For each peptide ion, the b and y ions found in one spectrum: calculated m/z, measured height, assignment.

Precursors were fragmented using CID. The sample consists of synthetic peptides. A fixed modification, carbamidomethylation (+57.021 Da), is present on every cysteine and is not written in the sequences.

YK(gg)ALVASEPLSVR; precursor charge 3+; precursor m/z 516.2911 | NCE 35
175.119	1	y_1
274.187	2	y_2
286.182	42	y_5²⁺
345.203	1	b_5²⁺
350.703	2	y_6²⁺
361.219	9	y_3
380.721	6	b_6²⁺
394.219	5	y_7²⁺
406.208	1	b_2
424.237	7	b_7²⁺
429.738	8	y_8²⁺
474.303	13	y_4
477.246	2	b_3
488.759	61	b_8²⁺
537.285	3	b_9²⁺
571.356	100	y_5
590.330	2	b_4
593.827	3	b_10²⁺
637.343	2	b_11²⁺
689.398	9	b_5
700.399	4	y_6
760.435	10	b_6
787.431	5	y_7
847.467	3	b_7
976.510	12	b_8

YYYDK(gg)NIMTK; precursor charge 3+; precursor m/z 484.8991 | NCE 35
147.113	2	y_1
246.646	13	y_4²⁺
248.160	12	y_2
303.668	1	y_5²⁺
327.134	26	b_2
379.201	45	y_3
424.185	5	b_5²⁺
424.737	25	y_6²⁺
490.197	2	b_3
492.285	9	y_4
537.748	7	b_7²⁺
563.782	100	y_8²⁺
603.268	4	b_8²⁺
605.224	8	b_4
606.328	12	y_5
645.313	17	y_9²⁺
653.792	3	b_9²⁺
847.362	2	b_5
848.466	2	y_6
961.405	3	b_6
963.493	1	y_7

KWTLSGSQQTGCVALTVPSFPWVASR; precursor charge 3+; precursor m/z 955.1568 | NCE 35
523.775	3	y_9²⁺
573.309	1	y_10²⁺
715.389	6	y_6
717.346	1	b_13²⁺
752.864	2	b_14²⁺
760.399	1	b_7
809.406	5	b_15²⁺
845.443	2	y_15²⁺
859.930	9	b_16²⁺
862.457	3	y_7
873.953	1	y_16²⁺
888.457	2	b_8
909.464	46	b_17²⁺
1001.507	1	b_19²⁺
1046.542	100	y_9
1075.041	1	b_20²⁺
1145.610	7	y_10
1216.607	1	b_22²⁺
1246.658	6	y_11
1301.660	1	b_24²⁺
1359.742	1	y_12
1817.921	1	b_17

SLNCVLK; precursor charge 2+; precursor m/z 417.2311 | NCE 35
147.113	4	y_1
201.123	23	b_2
260.197	5	y_2
317.173	2	y_5²⁺
359.265	1	y_3
373.715	4	y_6²⁺
519.296	7	y_4
574.265	2	b_5
633.339	100	y_5
687.349	5	b_6

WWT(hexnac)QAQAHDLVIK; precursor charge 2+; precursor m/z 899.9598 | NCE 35
260.197	24	y_2
359.265	30	y_3
373.166	53	b_2
398.240	4	y_7²⁺
472.349	94	y_4
497.788	4	y_9²⁺
561.817	7	y_10²⁺
587.376	61	y_5
664.289	3	b_9²⁺
677.293	11	b_3
713.880	22	y_11²⁺
720.831	5	b_10²⁺
724.435	93	y_6
770.365	15	b_11²⁺
795.472	100	y_7
805.352	6	b_4
806.920	11	y_12²⁺
826.907	20	b_12²⁺
876.389	10	b_5
923.531	82	y_8
994.568	92	y_9
1075.484	1	b_7
1122.627	89	y_10
1212.543	13	b_8
1327.570	29	b_9
1426.754	27	y_11
1440.654	11	b_10
1539.723	31	b_11
1652.807	13	b_12

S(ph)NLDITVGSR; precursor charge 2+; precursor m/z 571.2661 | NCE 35
175.119	7	y_1
260.148	3	y_5²⁺
262.151	10	y_2
282.049	9	b_2
316.690	2	y_6²⁺
319.172	56	y_3
374.203	4	y_7²⁺
395.133	23	b_3
418.241	25	y_4
430.745	4	y_8²⁺
487.767	3	y_9²⁺
510.160	20	b_4
519.289	100	y_5
623.244	21	b_5
632.373	26	y_6
724.291	5	b_6
747.400	41	y_7
823.360	13	b_7
860.484	7	y_8
880.381	6	b_8
967.413	3	b_9

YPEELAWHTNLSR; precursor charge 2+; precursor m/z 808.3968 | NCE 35
261.123	4	b_2
262.151	3	y_2
375.235	4	y_3
390.166	8	b_3
457.236	2	y_7²⁺
489.278	15	y_4
492.754	3	y_8²⁺
513.738	1	b_8²⁺
519.209	15	b_4
549.296	3	y_9²⁺
564.261	3	b_9²⁺
590.326	40	y_5
613.817	5	y_10²⁺
632.293	11	b_5
677.825	12	b_11²⁺
678.339	21	y_11²⁺
703.330	25	b_6
721.341	1	b_12²⁺
726.865	23	y_12²⁺
727.385	100	y_6
889.409	14	b_7
913.464	71	y_7
984.501	51	y_8
1026.468	17	b_8
1097.585	22	y_9
1127.516	7	b_9
1226.628	13	y_10
1241.559	3	b_10
1354.643	5	b_11
1355.670	12	y_11
1441.675	4	b_12

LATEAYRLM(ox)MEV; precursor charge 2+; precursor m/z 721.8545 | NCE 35
247.129	3	y_2
286.176	2	b_3
378.169	12	y_3
397.699	4	y_6²⁺
415.219	1	b_4
479.230	1	y_7²⁺
486.256	5	b_5
514.749	2	y_8²⁺
525.205	12	y_4
533.273	10	b_9²⁺
579.270	2	y_9²⁺
598.794	18	b_10²⁺
629.794	23	y_10²⁺
638.289	12	y_5
649.319	20	b_6
663.315	100	b_11²⁺
665.312	7	y_11²⁺
794.390	15	y_6
805.420	24	b_7
918.504	20	b_8
957.453	19	y_7
1028.490	11	y_8
1065.540	35	b_9
1157.533	4	y_9
1196.580	23	b_10
1258.581	3	y_10
1325.623	2	b_11

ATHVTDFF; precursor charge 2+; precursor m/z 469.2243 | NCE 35
166.086	44	y_1
310.151	1	b_3
313.155	12	y_2
386.685	12	b_7²⁺
409.219	4	b_4
428.182	2	y_3
510.267	4	b_5
529.229	2	y_4
625.294	12	b_6
772.362	100	b_7

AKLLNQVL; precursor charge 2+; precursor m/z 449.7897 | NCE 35
132.102	12	y_1
200.139	17	b_2
231.170	14	y_2
313.223	4	b_3
334.708	7	b_6²⁺
359.229	12	y_3
384.242	49	b_7²⁺
426.307	94	b_4
473.272	74	y_4
540.350	12	b_5
586.356	4	y_5
668.409	30	b_6
699.440	28	y_6
767.477	100	b_7

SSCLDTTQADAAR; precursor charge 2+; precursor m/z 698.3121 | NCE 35
246.156	8	y_2
317.193	26	y_3
335.102	12	b_3
432.220	27	y_4
448.186	15	b_4
503.257	44	y_5
563.213	21	b_5
611.280	70	y_11²⁺
631.316	35	y_6
654.796	4	y_12²⁺
664.261	20	b_6
732.363	47	y_7
765.308	12	b_7
833.411	51	y_8
893.367	17	b_8
948.438	100	y_9
964.404	13	b_9
1061.522	37	y_10
1079.431	13	b_10
1150.468	8	b_11
1221.553	11	y_11

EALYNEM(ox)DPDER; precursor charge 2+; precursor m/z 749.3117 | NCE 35
304.162	21	y_2
314.171	9	b_3
389.655	1	y_6²⁺
419.188	3	y_3
454.177	2	y_7²⁺
477.234	7	b_4
511.198	9	y_8²⁺
516.241	89	y_4
591.277	6	b_5
592.730	56	y_9²⁺
631.268	53	y_5
649.272	50	y_10²⁺
684.790	4	y_11²⁺
720.320	6	b_6
778.304	50	y_6
867.355	8	b_7
907.346	42	y_7
982.382	28	b_8
1021.389	100	y_8
1184.452	38	y_9
1194.462	12	b_10
1297.536	3	y_10
1323.505	4	b_11

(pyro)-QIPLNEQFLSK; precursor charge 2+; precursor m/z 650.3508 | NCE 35
494.297	1	y_4
538.293	100	y_9²⁺
622.356	2	y_5
678.346	2	b_6
751.398	3	y_6
865.441	3	y_7
953.473	1	b_8
1066.557	2	b_9